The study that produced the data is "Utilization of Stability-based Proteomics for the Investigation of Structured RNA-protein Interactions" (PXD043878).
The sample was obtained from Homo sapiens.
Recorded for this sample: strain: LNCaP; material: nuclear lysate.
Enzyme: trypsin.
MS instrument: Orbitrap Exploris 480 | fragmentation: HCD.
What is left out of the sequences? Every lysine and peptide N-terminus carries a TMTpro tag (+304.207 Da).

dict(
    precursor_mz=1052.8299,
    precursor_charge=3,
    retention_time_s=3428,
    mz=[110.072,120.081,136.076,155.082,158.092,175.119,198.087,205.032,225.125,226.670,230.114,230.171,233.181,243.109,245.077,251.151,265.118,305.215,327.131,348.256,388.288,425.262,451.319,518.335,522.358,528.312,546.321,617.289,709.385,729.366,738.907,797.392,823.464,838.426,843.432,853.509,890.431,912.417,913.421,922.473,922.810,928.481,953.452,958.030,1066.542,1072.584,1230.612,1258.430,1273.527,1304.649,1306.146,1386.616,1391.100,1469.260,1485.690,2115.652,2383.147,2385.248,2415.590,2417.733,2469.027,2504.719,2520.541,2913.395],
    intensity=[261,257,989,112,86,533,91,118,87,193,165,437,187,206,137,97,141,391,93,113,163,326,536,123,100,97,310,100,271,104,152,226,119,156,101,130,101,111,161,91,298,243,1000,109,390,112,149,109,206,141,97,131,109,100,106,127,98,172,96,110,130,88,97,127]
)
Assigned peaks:
* 175.119 = y1 +R
* 425.262 = y3 +LH
* 797.392 = y6 +QED
* 912.417 = y7 +D
* 1273.527 = y10 +N[Deamidated]MD
* 546.321 = b3 +GPS
* 709.385 = b4 +Y
* 838.426 = b5 +E
* 953.452 = b6 +D
* 1066.542 = b7 +L
* 158.092 = y1-NH3
* 528.312 = b3-H2O
* 230.114 = internal TQ
* 243.109 = internal QN
* 245.077 = internal ED
* 251.151 = internal LH
* 265.118 = internal YT
* 110.072 = imm H
* 136.076 = imm Y
* 305.215 = whole tag
Peptide call: GPSYEDLYTQNVVIN[Deamidated]MDDQEDLHR - 0.85
Matched intensity: 49%; From protein: General transcription factor IIE subunit 1 (GTF2E1, P29083); Protein's organism: Homo sapiens; Precursor neutral mass: 3155.468 Da; Order not fixed by the main ion series: G1-S3, Y8-I14, N15-D17, Q19-D21, L22-H23